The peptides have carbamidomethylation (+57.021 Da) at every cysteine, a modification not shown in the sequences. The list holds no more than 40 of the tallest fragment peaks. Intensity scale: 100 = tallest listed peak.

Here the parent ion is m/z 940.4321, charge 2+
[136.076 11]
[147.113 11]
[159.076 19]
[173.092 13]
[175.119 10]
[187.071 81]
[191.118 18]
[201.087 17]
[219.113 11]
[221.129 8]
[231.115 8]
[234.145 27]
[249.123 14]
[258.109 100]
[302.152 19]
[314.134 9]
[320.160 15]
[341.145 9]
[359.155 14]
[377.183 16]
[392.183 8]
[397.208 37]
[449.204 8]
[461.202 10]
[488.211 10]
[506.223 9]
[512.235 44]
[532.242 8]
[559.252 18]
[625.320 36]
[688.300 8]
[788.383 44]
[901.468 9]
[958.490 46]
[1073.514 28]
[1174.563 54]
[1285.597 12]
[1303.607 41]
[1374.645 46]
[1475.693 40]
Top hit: GEAFTAETDGLYLDYSK (confidence 99%)
Modified residues: none
Explained intensity: 92%
Backbone bonds with an ion: 15 of 16
Species: Frankia alni
Measured neutral mass: 1878.850 Da
Ions assigned:
258.109  b3
187.071  b2
1174.563  y10
1374.645  y12
958.490  y8
512.235  y4
788.383  y6
1303.607  y11
1475.693  y13
397.208  y3
625.320  y5
1073.514  y9
234.145  y2
302.152  AFT-H2O internal
159.076  a2
559.252  b6-H2O
191.118  AF-CO internal
201.087  EA internal
320.160  AFT internal
249.123  FT internal
173.092  TA internal
1285.597  y11-H2O
136.076  immonium Y
147.113  y1
219.113  AF internal
488.211  b5-H2O
901.468  y7
506.223  b5
231.115  FT-H2O internal
392.183  YLD internal
449.204  EAFT internal
688.300  b7-H2O
221.129  FT-CO internal

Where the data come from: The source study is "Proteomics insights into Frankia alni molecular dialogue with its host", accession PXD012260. Species: Frankia alni ACN14a. Sample details: strain: ACN14a. Digestion of the proteins employed trypsin. Which instrument? Q Exactive.